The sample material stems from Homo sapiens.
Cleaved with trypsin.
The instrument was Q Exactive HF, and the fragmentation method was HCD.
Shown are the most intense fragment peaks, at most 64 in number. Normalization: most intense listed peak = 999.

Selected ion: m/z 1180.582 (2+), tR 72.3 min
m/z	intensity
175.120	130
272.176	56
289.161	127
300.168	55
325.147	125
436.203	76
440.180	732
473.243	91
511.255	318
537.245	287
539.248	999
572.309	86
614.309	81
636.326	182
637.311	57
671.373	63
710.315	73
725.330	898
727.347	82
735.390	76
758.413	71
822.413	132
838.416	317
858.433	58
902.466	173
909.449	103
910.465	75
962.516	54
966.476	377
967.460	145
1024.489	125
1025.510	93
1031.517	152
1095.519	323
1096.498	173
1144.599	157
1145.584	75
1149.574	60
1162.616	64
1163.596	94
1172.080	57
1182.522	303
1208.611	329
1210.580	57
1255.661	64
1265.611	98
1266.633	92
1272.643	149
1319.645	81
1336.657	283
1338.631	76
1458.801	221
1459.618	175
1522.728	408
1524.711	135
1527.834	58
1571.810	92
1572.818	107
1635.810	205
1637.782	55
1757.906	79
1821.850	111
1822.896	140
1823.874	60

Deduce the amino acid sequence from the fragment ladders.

The precursor has m/z 1180.582 and charge 2+, which gives a neutral mass of 2359.149 Da.

y ions in order from the C-terminus, measured from water plus a proton (19.018):
y1 175.120: +156.102 = R
y(n) 289.161: +114.041 = a gap consistent with N, or G + G
y(n) 436.203: +147.042 = M(+15.99)
y(n) 537.245: +101.042 = T
y(n) 636.326: +99.081 = V
y(n) 735.390: +99.064 = V
y(n) 822.413: +87.023 = S
y(n) 909.449: +87.036 = S
y(n) 966.476: +57.027 = G
y(n) 1095.519: +129.043 = E
y(n) 1208.611: +113.092 = L/I
y(n) 1336.657: +128.046 = Q
y(n) 1522.728: +186.071 = W
y(n) 1635.810: +113.082 = L/I
Mass difference, last y ion to MH+: 724.35 = a gap (residues unknown)

Reading from the N-terminal end, the b series starts at a proton (1.007):
b(n) 325.147: +324.140 = a gap (residues unknown)
b(n) 440.180: +115.033 = D
b(n) 539.248: +99.068 = V
b(n) 725.330: +186.082 = W
b(n) 838.416: +113.086 = L/I
b(n) 1024.489: +186.073 = W

Together the steps give (324.140 Da)DVWLWQLEGSSVVTM[Oxidation](114.041 Da)R, with each open stretch written as its mass. L = Leu or Ile.

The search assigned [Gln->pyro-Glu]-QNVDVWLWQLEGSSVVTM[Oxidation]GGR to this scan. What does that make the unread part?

[Gln->pyro-Glu]-QNV weighs 324.143, for the gap of 324.140.
GG weighs 114.043, for the gap of 114.041.
Whole peptide: calculated 2359.127 Da, measured 2359.149.

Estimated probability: 99%
Peak identities: 175.120 y1; 289.161 y3; 325.147 b3; 436.203 y4; 440.180 b4; 511.255 a5; 537.245 y5; 539.248 b5; 614.309 internal WLWQ; 636.326 y6; 725.330 b6; 735.390 y7; 758.413 y8-64; 822.413 y8; 838.416 b7; 902.466 y10-64; 909.449 y9; 966.476 y10; 1024.489 b8; 1031.517 y11-64; 1095.519 y11; 1144.599 y12-64; 1172.080 p-17(2+); 1208.611 y12; 1265.611 b10; 1319.645 y13-17; 1336.657 y13; 1522.728 y14; 1635.810 y15; 1757.906 y16-64; 1823.874 b16